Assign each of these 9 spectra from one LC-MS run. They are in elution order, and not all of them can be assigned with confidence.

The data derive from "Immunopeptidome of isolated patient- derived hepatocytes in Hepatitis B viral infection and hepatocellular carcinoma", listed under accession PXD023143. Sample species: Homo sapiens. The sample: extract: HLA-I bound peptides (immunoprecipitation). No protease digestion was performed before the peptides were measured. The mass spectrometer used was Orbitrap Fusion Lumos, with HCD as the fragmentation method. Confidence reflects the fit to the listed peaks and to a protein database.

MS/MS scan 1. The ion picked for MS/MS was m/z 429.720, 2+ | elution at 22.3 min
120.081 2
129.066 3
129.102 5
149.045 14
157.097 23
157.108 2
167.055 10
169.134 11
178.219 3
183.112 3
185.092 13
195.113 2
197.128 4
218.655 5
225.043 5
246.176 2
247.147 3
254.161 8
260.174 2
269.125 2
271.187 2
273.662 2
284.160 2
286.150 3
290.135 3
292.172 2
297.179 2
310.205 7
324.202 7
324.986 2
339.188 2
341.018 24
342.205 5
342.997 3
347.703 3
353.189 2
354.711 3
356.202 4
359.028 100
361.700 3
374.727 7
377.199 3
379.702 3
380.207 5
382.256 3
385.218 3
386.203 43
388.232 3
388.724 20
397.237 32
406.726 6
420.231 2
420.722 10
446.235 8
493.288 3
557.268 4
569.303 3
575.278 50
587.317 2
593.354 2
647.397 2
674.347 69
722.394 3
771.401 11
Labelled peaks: y3 (290.135); y4 (446.235); y5 (575.278); y6 (674.347); y7 (771.401); y7++ (386.203); b2 (185.092); b3 (284.160); b5 (569.303); b7++ (377.199); y5-H2O (557.268); a2 (157.097); PV-CO internal (169.134); PV internal (197.128); RP internal (254.161); ER internal (286.150); VER internal (385.218)
Sequences that fit:
- SPVERPSS (confidence 0.95)
Elemental formula: C35H59N11O14 | Cleavages seen: 6 of 7 | Taxon: Homo sapiens | Precursor neutral mass: 857.425 Da

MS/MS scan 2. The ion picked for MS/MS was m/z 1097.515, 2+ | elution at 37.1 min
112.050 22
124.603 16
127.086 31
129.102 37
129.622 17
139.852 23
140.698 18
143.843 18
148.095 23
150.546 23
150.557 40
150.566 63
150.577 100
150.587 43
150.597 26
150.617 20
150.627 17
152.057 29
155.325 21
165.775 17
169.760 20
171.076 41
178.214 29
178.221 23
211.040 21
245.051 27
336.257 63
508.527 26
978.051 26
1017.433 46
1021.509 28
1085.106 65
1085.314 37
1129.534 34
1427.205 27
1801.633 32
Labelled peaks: nothing assigned
Sequences that fit: none found
Precursor neutral mass: 2193.015 Da

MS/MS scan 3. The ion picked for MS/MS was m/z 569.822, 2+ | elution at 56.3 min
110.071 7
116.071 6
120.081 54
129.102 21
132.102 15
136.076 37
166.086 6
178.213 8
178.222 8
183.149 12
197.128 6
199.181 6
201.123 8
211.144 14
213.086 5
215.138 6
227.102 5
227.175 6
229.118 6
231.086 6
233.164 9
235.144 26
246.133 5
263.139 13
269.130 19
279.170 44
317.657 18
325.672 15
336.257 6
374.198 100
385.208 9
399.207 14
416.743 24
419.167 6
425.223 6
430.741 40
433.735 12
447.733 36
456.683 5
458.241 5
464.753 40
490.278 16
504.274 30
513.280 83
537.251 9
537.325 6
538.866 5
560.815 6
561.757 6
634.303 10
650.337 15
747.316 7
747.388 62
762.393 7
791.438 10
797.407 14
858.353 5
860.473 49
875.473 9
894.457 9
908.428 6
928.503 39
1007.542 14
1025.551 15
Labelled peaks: y1 (132.102); y2 (279.170); y6 (791.438); y7 (928.503); y7++ (464.753); y8 (1025.551); y8++ (513.280); b2 (211.144); b6 (747.388); b6++ (374.198); b7 (860.473); b7++ (430.741); b8 (1007.542); b8++ (504.274); a2 (183.149); precursor-H2O++ (560.815); DI-CO internal (201.123); DI internal (229.118); HRQD internal (537.251); PHRQD internal (634.303); immonium H (110.071); immonium F (120.081)
Sequences that fit:
- LPHRQDIFI (confidence 0.90)
Elemental formula: C53H83N15O13 | Cleavages seen: 6 of 8 | Taxon: Homo sapiens | Precursor neutral mass: 1137.629 Da

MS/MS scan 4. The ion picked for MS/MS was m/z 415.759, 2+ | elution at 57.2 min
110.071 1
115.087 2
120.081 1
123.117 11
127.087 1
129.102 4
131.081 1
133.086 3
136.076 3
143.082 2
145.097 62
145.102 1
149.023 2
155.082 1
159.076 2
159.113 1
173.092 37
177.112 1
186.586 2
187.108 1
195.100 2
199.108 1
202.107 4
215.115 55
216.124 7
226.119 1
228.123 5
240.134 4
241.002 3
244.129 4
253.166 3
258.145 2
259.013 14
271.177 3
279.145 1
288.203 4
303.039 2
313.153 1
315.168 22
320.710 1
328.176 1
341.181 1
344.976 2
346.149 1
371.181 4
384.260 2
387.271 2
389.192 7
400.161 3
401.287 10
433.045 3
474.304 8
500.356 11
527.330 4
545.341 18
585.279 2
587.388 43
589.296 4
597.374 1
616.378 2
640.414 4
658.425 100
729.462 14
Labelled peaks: y2 (288.203); y3 (401.287); y4 (500.356); y5 (587.388); y6 (658.425); y7 (729.462); b2 (173.092); b3 (244.129); y2-NH3 (271.177); y3-NH3 (384.260); y6-H2O (640.414); y6-H2O++ (320.710); b2-H2O (155.082); b3-H2O (226.119); b4-H2O (313.153); a2 (145.097); AA-CO internal (115.087); AS-CO internal (131.081); AA internal (143.082); AS internal (159.076); SV-CO internal (159.113); SV internal (187.108); ASV-H2O internal (240.134); ASV internal (258.145)
Sequences that fit:
- TAASVLRI (confidence 0.95)
Elemental formula: C36H67N11O11 | Cleavages seen: 6 of 7 | Taxon: Homo sapiens | Precursor neutral mass: 829.503 Da

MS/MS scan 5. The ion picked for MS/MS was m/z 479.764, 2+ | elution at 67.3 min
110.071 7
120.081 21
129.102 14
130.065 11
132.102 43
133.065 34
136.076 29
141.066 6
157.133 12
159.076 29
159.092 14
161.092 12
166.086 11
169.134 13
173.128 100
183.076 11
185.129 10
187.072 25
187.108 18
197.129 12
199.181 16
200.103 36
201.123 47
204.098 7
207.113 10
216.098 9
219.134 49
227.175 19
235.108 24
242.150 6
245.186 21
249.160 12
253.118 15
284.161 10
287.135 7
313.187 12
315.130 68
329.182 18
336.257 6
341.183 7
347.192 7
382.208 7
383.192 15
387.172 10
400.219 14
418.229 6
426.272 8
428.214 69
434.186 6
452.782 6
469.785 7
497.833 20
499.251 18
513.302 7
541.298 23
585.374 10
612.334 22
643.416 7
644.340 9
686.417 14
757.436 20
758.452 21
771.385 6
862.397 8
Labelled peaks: y1 (132.102); y2 (219.134); y3 (347.192); y4 (418.229); b2 (187.072); b3 (315.130); b4 (428.214); b5 (541.298); b6 (612.334); y2-H2O (201.123); y3-H2O (329.182); y4-H2O (400.219); y5-H2O (513.302); a2 (159.076); a3 (287.135); AQL internal (313.187); AQLI internal (426.272)
Sequences that fit:
- DAQLIAQSI (confidence 0.98)
Elemental formula: C41H71N11O15 | Cleavages seen: 7 of 8 | Precursor neutral mass: 957.513 Da

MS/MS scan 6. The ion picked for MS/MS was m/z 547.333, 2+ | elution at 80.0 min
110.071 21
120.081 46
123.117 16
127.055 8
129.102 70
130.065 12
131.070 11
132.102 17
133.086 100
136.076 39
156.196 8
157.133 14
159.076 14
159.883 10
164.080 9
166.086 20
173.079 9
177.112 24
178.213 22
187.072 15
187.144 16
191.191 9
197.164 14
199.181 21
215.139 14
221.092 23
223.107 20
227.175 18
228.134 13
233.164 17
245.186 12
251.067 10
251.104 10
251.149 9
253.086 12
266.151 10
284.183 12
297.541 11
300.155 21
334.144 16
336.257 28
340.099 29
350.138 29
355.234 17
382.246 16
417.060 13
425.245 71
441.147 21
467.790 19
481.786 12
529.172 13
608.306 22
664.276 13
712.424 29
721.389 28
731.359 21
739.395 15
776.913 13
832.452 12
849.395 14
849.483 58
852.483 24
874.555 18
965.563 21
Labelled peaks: y1 (132.102); y2 (245.186); y3 (382.246); y6 (739.395); y7 (852.483); y8 (965.563); b6 (712.424); b7 (849.483); b7++ (425.245); b8++ (481.786); y2-H2O (227.175); y6-H2O (721.389); b7-NH3 (832.452); immonium H (110.071)
Sequences that fit:
- KLIDLEHLL (confidence 0.95)
Elemental formula: C51H88N12O14 | Cleavages seen: 6 of 8 | Taxon: Homo sapiens | Precursor neutral mass: 1092.651 Da

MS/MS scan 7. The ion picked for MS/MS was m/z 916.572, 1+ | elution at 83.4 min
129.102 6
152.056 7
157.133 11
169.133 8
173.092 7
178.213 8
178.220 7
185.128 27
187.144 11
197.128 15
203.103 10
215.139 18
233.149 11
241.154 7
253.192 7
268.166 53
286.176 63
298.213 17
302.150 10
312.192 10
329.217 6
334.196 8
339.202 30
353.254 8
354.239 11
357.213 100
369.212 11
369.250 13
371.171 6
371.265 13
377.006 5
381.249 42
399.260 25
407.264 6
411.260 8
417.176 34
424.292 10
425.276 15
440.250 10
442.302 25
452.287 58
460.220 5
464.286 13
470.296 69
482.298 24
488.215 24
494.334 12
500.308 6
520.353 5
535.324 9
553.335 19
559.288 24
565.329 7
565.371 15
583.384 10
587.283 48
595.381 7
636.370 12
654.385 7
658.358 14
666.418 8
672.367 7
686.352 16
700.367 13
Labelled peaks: y2 (233.149); y3 (334.196); b2 (185.128); b3 (286.176); b4 (399.260); b5 (470.296); b6 (583.384); y2-H2O (215.139); y5-H2O (500.308); b4-H2O (381.249); b5-H2O (452.287); b6-H2O (565.371); b7-H2O (666.418); a2 (157.133); a4 (371.265); a5 (442.302); LAI internal (298.213); ATLA internal (357.213)
Sequences that fit:
- IATLAITTL (confidence 0.95)
Elemental formula: C42H77N9O13 | Cleavages seen: 6 of 8 | Precursor neutral mass: 915.565 Da

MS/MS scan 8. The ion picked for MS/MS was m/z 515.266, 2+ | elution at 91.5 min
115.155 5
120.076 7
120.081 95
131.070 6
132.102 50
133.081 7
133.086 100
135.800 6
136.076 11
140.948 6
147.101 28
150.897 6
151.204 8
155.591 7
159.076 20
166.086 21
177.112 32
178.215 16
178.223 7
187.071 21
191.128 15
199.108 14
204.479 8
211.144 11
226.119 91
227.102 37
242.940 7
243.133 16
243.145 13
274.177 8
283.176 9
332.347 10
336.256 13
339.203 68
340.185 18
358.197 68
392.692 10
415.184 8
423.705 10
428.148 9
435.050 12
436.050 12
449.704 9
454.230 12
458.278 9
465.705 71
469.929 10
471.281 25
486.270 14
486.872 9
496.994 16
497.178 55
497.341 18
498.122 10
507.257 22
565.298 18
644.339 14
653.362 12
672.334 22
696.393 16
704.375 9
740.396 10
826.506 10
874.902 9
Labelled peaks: y1 (132.102); y3 (358.197); y4 (471.281); y6 (696.393); b2 (187.071); b6 (672.334); y2-H2O (243.133); y3-H2O (340.185); a2 (159.076); a6 (644.339); PQL internal (339.203); FPQL internal (486.270); PQLPE internal (565.298); immonium F (120.081)
Sequences that fit:
- DAFPQLPEL (confidence 0.90)
Elemental formula: C48H72N10O15 | Cleavages seen: 5 of 8 | Taxon: Homo sapiens | Precursor neutral mass: 1028.517 Da

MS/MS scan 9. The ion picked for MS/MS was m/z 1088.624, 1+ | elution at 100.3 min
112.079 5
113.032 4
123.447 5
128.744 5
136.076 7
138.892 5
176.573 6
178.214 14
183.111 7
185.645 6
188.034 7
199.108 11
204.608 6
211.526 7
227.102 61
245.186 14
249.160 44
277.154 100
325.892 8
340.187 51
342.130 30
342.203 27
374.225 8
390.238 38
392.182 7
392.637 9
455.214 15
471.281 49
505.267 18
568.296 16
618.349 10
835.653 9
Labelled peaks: y2 (245.186); y3 (374.225); y4 (471.281); b2 (277.154); b3 (390.238); b5 (618.349); y5-H2O (568.296); a2 (249.160); PE-CO internal (199.108); PE internal (227.102); PEL internal (340.187); DPE internal (342.130); ILD internal (342.203); LDPE internal (455.214); YILD internal (505.267); immonium Y (136.076)
Sequences that fit:
- IYILDPELL (confidence 0.85)
- none of these (confidence 0.15)
Elemental formula: C53H85N9O15 | Cleavages seen: 5 of 8 | Taxon: Homo sapiens | Precursor neutral mass: 1087.617 Da